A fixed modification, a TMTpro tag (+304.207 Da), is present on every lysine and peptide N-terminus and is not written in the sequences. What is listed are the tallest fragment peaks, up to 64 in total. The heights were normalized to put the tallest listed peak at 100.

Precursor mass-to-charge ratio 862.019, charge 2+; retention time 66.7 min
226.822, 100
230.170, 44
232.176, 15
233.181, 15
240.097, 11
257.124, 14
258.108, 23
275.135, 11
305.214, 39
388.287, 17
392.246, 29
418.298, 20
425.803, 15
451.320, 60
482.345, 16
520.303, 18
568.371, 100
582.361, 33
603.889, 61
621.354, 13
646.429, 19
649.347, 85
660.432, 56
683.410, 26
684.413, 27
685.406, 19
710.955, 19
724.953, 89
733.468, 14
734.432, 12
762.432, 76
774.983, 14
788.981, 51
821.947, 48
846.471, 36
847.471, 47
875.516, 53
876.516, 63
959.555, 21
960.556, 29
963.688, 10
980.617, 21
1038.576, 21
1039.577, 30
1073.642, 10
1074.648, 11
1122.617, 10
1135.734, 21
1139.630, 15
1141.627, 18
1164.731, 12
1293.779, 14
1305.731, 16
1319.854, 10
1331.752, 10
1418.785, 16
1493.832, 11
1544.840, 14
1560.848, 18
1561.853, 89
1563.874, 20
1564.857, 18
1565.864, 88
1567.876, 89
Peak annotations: 257.124 [y2-H2O]; 258.108 [y2-NH3]; 275.135 [y2]; 305.214 [tag ion]; 418.298 [b1]; 568.371 [b5^2+]; 603.889 [b6^2+]; 660.432 [b7^2+]; 724.953 [b8^2+]; 788.981 [b9^2+]; 963.688 [b3]; 1135.734 [b5]; 1305.731 [y9]; 1319.854 [b7]
Likeliest peptide: IKIGDALEQQ
ID confidence: 98%
Modifications: only the fixed ones | Calculated mass: 1722.0173 Da | Share of listed intensity explained: 25% | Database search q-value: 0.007
Probably co-isolated: SQEIIYTMK [z=2] - 451.320 [y1]; 520.303 [b2]; 582.361 [y2]; 649.347 [b3]; 683.410 [y3]; 762.432 [b4]; 846.471 [y4]; 875.516 [b5]; 959.555 [y5]; 1038.576 [b6]; 1139.630 [b7]

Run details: The peptides come from proteins digested with trypsin. The instrument in this experiment was Orbitrap Fusion Lumos.